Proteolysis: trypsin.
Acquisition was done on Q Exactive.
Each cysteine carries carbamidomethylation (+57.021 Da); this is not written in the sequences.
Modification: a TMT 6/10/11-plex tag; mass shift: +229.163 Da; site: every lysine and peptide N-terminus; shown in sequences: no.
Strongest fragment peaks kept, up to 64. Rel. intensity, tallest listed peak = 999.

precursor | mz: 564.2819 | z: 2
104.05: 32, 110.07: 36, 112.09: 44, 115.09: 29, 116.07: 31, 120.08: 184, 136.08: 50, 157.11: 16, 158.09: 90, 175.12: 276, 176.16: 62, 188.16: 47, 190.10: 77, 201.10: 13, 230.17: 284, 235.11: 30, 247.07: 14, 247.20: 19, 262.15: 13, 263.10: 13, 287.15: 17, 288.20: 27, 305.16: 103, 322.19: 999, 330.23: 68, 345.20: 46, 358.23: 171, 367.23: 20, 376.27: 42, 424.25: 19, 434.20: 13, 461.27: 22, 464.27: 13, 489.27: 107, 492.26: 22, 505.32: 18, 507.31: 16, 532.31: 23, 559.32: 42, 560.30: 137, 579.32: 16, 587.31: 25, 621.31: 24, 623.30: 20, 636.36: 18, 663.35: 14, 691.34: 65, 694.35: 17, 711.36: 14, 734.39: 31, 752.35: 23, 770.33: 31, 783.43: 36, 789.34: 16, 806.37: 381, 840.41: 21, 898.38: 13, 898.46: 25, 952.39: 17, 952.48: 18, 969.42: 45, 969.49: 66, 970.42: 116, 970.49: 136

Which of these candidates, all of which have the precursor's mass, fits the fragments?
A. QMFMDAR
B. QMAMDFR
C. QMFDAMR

Chosen: B (QMAMDFR).

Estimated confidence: 0.99
Peak identities: {"immonium M": 104.05, "immonium R-NH3": 112.09, "immonium F": 120.08, "y1-H2O": 157.11, "y1-NH3": 158.09, "y1": 175.12, "cleaved tag": 230.17, "internal DF-CO": 235.11, "internal MD": 247.07, "internal DF": 263.10, "y2-NH3": 305.16, "y2": 322.19, "a1": 330.23, "b1": 358.23, "a2": 461.27, "b2": 489.27, "a3": 532.31, "b3": 560.30, "a4": 663.35, "b4": 691.34, "y6": 770.33, "b5-NH3": 789.34, "b5": 806.37}